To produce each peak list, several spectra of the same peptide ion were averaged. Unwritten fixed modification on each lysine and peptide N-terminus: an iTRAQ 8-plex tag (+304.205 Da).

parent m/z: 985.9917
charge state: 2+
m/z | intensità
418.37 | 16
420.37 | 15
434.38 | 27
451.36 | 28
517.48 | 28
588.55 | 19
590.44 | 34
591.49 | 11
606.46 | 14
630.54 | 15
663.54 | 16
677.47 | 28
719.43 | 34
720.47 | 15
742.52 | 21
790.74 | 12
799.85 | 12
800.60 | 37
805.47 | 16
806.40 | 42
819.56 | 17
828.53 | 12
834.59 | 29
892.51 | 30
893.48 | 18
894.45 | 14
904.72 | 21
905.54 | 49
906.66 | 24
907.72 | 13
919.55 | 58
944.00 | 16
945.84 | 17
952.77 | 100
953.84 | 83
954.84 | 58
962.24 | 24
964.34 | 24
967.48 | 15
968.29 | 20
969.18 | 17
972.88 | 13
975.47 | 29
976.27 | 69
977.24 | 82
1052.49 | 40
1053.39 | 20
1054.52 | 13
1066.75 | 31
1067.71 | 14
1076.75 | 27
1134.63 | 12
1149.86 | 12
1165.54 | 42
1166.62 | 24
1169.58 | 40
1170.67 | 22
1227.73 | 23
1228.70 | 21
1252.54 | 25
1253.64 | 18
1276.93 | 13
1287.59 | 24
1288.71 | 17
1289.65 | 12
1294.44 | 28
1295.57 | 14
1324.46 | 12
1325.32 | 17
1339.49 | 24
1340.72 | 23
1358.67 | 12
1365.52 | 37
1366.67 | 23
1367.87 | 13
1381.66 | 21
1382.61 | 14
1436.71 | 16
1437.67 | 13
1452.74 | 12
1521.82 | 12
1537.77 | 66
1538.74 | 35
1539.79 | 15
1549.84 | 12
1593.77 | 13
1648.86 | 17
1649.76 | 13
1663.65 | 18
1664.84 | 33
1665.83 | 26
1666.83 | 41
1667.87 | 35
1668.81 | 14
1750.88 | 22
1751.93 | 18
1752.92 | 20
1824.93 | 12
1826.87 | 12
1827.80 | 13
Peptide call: ETAAELFGEEGTWAR
Posterior probability: 99%
Mods: only the fixed ones
Elemental formula: C80[13C]7H131N22[15N]O29
Calculated monoisotopic mass: 1969.9688 Da
Backbone bonds with an ion: 9 of 14
Protein's organism: Arabidopsis thaliana
Order taken from the database: G8-E9, G11-R15
Peaks accounted for:
ion	m/z
precursor-H2O 2+	977.24
y14	1537.77
b6	919.55
y8	905.54
b5	806.40
y10	1165.54
y9	1052.49
y12	1365.52
y14 isotope	1538.74
y6	719.43
y5	590.44
b7	1066.75
y11	1294.44
b4	677.47
b1	434.38
b9	1252.54
y8 isotope	906.66
y10 isotope	1166.62
y12 isotope	1366.67
b10	1381.66
y9 isotope	1053.39
b9 isotope	1253.64
y13	1436.71
y6 isotope	720.47
b3	606.46
b10 isotope	1382.61
b7 isotope	1067.71
y11 isotope	1295.57
y13 isotope	1437.67
b12-H2O	1521.82
y5 isotope	591.49

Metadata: Organism: Arabidopsis thaliana. The fragmentation method was CID. Fragments were measured at unit resolution, so match them within 0.5 m/z.